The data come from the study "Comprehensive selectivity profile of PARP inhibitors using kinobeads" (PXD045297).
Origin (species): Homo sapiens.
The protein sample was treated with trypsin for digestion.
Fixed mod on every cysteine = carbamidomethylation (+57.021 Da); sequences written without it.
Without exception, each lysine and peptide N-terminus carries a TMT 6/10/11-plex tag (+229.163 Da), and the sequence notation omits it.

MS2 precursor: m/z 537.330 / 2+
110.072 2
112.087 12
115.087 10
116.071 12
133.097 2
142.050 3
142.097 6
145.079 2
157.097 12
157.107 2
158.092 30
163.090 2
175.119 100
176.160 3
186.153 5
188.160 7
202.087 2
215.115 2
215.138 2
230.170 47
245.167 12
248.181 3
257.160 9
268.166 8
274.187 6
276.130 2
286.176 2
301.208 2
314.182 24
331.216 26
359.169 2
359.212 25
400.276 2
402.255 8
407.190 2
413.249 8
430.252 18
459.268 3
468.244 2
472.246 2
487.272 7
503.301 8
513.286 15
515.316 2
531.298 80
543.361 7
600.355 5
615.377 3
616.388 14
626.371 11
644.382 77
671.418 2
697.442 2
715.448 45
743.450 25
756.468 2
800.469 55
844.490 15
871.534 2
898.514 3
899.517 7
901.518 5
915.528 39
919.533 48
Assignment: EATIVGVR, probability 99%
Calculated monoisotopic mass: 1072.6443 Da
Backbone bonds with an ion: 7 of 7
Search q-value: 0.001
Protein match: Breakpoint cluster region protein (BCR, P11274)
Organism: Homo sapiens
Neutral mass: 1072.645 Da
Specificity: one end was not made by the enzyme
Peak assignments:
112.087 → immonium R-NH3
157.097 → VG internal
157.107 → y(1)-H2O
158.092 → y(1)-NH3
175.119 → y(1)
215.138 → TI internal
230.170 → cleaved tag
257.160 → y(2)-NH3
268.166 → ATI-H2O internal
274.187 → y(2)
286.176 → ATI internal
314.182 → y(3)-NH3
331.216 → a(1)
359.212 → b(1)
402.255 → a(2)
413.249 → y(4)-NH3
430.252 → b(2)
503.301 → a(3)
513.286 → b(3)-H2O
531.298 → b(3)
543.361 → y(5)
616.388 → a(4)
626.371 → b(4)-H2O
644.382 → b(4)
697.442 → y(7)-H2O
715.448 → y(7)
743.450 → b(5)
800.469 → b(6)